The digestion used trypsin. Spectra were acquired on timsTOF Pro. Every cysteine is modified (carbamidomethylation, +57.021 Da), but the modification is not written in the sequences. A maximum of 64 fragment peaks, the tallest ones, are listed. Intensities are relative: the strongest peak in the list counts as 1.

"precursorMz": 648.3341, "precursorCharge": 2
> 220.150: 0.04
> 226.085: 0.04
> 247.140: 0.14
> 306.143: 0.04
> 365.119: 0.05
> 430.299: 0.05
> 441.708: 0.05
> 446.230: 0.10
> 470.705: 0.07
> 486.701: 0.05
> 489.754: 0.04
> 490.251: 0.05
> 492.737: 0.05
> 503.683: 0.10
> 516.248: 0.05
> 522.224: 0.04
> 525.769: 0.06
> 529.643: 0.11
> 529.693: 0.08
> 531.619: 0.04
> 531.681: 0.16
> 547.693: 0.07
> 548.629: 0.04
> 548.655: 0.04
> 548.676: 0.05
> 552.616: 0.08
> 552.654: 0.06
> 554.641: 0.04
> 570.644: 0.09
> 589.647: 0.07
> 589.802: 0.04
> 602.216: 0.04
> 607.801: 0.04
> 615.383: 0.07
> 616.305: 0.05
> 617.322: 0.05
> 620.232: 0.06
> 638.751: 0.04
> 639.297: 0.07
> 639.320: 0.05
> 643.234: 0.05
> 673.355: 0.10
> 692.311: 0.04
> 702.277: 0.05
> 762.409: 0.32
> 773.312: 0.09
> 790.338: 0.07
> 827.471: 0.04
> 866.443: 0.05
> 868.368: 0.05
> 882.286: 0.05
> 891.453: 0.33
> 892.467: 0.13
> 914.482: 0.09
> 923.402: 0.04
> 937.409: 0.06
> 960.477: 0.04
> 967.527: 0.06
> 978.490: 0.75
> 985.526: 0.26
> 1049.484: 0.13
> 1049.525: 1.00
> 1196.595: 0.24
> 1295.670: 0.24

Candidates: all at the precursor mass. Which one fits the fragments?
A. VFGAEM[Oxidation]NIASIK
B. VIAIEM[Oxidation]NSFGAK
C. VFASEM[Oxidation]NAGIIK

Answer: C, VFASEM[Oxidation]NAGIIK.

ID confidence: 99%
Fragment ions: y10 1049.525, y9 978.490, y8 891.453, y7 762.409, y10-CH4SO 985.526, y11 1196.595, b2 247.140, y8^2 446.230, y6 615.383, y4 430.299, b5-H2O 516.248, y9^2+i 490.251, parent-H2O^2 639.320, y9^2 489.754, internal FAS 306.143, y9-H2O 960.477, y11-H2O^2 589.802, b9 923.402